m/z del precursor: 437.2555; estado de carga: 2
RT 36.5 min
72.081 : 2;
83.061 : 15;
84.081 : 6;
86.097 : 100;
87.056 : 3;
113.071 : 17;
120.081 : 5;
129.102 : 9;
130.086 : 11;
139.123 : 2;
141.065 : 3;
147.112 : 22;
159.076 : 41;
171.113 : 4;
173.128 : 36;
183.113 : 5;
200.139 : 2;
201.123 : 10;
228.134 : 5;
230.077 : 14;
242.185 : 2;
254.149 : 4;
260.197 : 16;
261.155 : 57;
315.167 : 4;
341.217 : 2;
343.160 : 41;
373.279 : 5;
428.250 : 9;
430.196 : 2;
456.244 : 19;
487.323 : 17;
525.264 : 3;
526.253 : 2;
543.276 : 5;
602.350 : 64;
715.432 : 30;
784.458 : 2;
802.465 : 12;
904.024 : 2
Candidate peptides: {"ASIDNLIK": "almost certain"}
Mods: none | Calculated monoisotopic mass: 872.4967 Da | Precursor error: -0.3 ppm | Protein: Dynein heavy chain, cytoplasmic (SMACR_00761, A0A8S9A2I0)
Matched peaks: 84.081: immonium K-NH3, 86.097: immonium L/I, 87.056: immonium N, 129.102: y1-H2O, 130.086: y1-NH3, 141.065: b2-H2O, 147.112: y1, 159.076: b2, 173.128: internal SI-CO, 183.113: internal SI-H2O, 200.139: internal NL-CO, 201.123: internal SI, 228.134: internal NL, 230.077: internal DN, 242.185: y2-H2O, 254.149: b3-H2O, 260.197: y2, 341.217: internal NLI, 343.160: internal IDN, 373.279: y3, 428.250: parent-H2O++, 456.244: internal IDNL, 487.323: y4, 602.350: y5, 715.432: y6, 784.458: y7-H2O, 802.465: y7

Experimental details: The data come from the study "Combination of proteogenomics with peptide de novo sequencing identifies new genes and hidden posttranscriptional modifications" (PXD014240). Organism: Sordaria macrospora. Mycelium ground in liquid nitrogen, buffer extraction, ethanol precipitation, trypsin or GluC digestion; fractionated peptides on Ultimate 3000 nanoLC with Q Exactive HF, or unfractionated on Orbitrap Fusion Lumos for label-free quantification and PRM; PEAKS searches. Protease: trypsin.